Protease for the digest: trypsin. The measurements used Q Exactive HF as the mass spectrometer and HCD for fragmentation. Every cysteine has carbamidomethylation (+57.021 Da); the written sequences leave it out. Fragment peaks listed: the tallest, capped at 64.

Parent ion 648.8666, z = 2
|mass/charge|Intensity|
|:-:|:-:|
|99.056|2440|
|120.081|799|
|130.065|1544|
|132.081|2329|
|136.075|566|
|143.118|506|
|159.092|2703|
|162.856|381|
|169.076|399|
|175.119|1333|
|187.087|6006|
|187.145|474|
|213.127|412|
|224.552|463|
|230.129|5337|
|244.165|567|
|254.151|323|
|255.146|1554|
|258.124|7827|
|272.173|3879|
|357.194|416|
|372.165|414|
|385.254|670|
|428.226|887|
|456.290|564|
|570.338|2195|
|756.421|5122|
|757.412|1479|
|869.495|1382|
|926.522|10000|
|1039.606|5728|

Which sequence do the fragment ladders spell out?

The precursor appears at m/z 648.8666 with charge 2+; its neutral mass is 1295.719 Da.

y series | from C-terminus | start H2O + H+ (19.018):
y1 175.119: +156.101 = R
y2 272.173: +97.054 = P
y3 385.254: +113.081 = L/I
y4 456.290: +71.036 = A
y5 570.338: +114.048 = N
y6 756.421: +186.083 = W
y7 869.495: +113.074 = L/I
y8 926.522: +57.027 = G
y9 1039.606: +113.084 = L/I
Whole peptide (MH+) minus the last y ion: 257.12 = maybe A + W, or E + K, or E + Q; order not shown

b series read N-terminus first; origin at a proton (1.007):
b2 258.124: +257.117 = maybe A + W, or E + Q; order not shown
b4 428.226: +170.102 = maybe A + V, or G + L/I; order not shown

Combined: (257.117 Da)LGLWNALPR. These steps give only the mass of each gap. Any L could be I.

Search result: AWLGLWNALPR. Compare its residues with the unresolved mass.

Gap 257.117 -> AW (257.116)
Calculated mass 1295.714 Da; observed 1295.719 Da.

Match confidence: secure
Peak identities: y8 = 926.522 | b2 = 258.124 | y9 = 1039.606 | a2 = 230.129 | y6 = 756.421 | y2 = 272.173 | imm. W = 159.092 | y5 = 570.338 | y2-NH3 = 255.146 | y7 = 869.495 | y1 = 175.119 | b4 = 428.226 | y3 = 385.254 | y4 = 456.290 | int. WLG = 357.194 | int. WNA = 372.165